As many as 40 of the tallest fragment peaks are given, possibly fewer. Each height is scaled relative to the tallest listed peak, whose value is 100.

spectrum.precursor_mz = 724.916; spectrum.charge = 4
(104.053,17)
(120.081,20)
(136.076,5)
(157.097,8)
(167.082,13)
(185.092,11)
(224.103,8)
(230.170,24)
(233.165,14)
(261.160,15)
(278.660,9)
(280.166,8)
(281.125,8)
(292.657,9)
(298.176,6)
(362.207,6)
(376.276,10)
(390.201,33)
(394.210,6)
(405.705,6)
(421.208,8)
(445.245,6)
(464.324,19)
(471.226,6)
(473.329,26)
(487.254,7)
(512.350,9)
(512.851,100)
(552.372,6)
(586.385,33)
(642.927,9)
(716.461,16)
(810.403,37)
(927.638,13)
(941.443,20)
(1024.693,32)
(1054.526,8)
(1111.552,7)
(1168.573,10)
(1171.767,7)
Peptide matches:
#1 (tmt)-C(cam)PPPEMLGGPSIFIFPPK(tmt)PK(tmt) [firm]
Mods: a TMT 6/10/11-plex tag on the N-terminus, carbamidomethylation on C1, a TMT 6/10/11-plex tag on K18 and a TMT 6/10/11-plex tag on K20 | Molecular formula: C129[13C]12H221N26[15N]3O31S2 | Calculated monoisotopic mass: 2895.6363 Da | Explained intensity: 90% | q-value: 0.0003 | Neutral mass: 2895.635 Da
Assignments:
- 104.053: immonium M
- 120.081: immonium F
- 157.097: int PS-CO
- 167.082: int PS-H2O
- 185.092: int PS
- 230.170: intact tag
- 233.165: int IF-CO
- 261.160: int IF
- 280.166: int PSI-H2O
- 298.176: int PSI
- 362.207: a1+
- 376.276: y1+
- 390.201: b1+
- 421.208: int PPPE
- 445.245: int PSIF
- 464.324: y4++
- 471.226: int PEML
- 473.329: y2+
- 487.254: b2+
- 512.851: y5++
- 552.372: int PPK(tmt)
- 586.385: y6++
- 642.927: y7++
- 716.461: y8++
- 810.403: b5+
- 927.638: y4+
- 941.443: b6+
- 1024.693: y5+
- 1054.526: b7+
- 1111.552: b8+
- 1168.573: b9+
- 1171.767: y6+

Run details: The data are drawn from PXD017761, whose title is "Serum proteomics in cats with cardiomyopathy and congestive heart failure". Source species: Felis catus. The study looks for serum protein biomarkers of feline primary cardiomyopathy with congestive heart failure. Serum from cats with cardiomyopathy and congestive heart failure, cats with asymptomatic cardiomyopathy and healthy cats was compared by TMT-based quantitative proteomics. Each run is a TMT sixplex pool of five samples plus a pooled internal standard. Recorded for this sample: material: serum. The proteins had been digested by trypsin. The data come from Q Exactive.